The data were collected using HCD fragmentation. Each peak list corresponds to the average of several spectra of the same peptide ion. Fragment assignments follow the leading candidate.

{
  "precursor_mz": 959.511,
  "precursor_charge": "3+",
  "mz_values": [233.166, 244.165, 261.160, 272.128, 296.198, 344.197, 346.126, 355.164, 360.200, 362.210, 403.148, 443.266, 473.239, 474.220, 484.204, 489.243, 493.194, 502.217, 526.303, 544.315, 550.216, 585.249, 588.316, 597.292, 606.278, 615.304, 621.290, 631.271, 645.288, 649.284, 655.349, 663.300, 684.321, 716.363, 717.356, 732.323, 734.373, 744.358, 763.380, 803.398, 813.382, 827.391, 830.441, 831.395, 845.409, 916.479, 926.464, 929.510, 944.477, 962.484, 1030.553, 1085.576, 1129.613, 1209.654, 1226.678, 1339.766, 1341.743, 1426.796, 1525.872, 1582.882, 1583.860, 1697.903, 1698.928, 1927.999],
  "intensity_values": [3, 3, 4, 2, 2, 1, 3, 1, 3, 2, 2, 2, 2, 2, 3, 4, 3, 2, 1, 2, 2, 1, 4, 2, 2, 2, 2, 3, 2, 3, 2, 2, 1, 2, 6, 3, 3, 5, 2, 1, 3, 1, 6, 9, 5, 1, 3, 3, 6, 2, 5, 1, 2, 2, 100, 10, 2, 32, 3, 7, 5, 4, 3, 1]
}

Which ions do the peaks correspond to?
IF-CO internal (233.166) | IF internal (261.160) | DGV internal (272.128) | IFT-H2O internal (344.197) | TED internal (346.126) | y3 (360.200) | IFT internal (362.210) | TEDG internal (403.148) | y4 (489.243) | FTED internal (493.194) | y5 (588.316) | y6 (717.356) | y7 (830.441) | y8 (929.510) | y9 (1030.553) | y20-H2O++ (1085.576) | y10 (1129.613) | y11-NH3 (1209.654) | y11 (1226.678) | y12 (1339.766) | y13 (1426.796) | y14 (1525.872) | y15 (1582.882) | y15 isotope (1583.860) | y16 (1697.903) | y16 isotope (1698.928) | y18 (1927.999)

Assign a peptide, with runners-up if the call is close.
KVGM[Oxidation]TRIFTEDGVSIPVTVIEVEANR [confident]

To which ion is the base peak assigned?
Ion y11 is the peak at m/z 1226.678: the last 11 residues (PVTVIEVEANR), charge 1+.

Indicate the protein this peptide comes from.
Large ribosomal subunit protein uL3 (rplC, P60438), residues 8 to 33.